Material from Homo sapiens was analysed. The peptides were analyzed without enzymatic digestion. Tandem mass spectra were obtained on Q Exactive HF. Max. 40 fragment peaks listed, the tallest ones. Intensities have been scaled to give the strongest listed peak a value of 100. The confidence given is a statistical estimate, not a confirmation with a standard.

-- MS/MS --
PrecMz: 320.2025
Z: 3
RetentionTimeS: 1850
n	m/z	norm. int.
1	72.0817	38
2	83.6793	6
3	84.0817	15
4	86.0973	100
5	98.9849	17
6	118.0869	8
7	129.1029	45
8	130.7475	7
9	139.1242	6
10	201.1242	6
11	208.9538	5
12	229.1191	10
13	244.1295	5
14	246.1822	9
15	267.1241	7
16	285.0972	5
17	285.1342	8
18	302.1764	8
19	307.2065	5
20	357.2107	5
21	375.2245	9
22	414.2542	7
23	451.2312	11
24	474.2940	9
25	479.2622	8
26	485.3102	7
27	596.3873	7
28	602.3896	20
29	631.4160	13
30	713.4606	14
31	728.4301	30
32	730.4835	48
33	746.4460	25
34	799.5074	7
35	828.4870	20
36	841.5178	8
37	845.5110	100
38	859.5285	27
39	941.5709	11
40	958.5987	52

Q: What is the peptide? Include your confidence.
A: LDKKVEKV
How sure: 85%
Other possibilities: KDLVKEKV 10%
Different peptides fit this precursor.

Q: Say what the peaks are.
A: imm(V) = 72.0817 | imm(K-NH3) = 84.0817 | imm(L/I) = 86.0973 | y(1) = 118.0869 | a(2) = 201.1242 | b(2) = 229.1191 | int. DK = 244.1295 | y(2) = 246.1822 | b(3) = 357.2107 | y(3) = 375.2245 | y(7)-H2O^2 = 414.2542 | y(4) = 474.2940 | b(4) = 485.3102 | y(5) = 602.3896 | y(6)-NH3 = 713.4606 | y(6) = 730.4835 | y(7)-NH3 = 828.4870 | b(7) = 841.5178 | y(7) = 845.5110 | prec = 958.5987

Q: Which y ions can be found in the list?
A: y1, y2, y3, y4, y5, y6 and y7.

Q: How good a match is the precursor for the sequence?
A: Error in ppm: -0.2 (calculated m/z 320.2026).

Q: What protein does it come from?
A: Heat shock protein HSP 90-beta (HSP90AB1, P08238), residues 571 to 578; number of other genes with the same peptide: 1.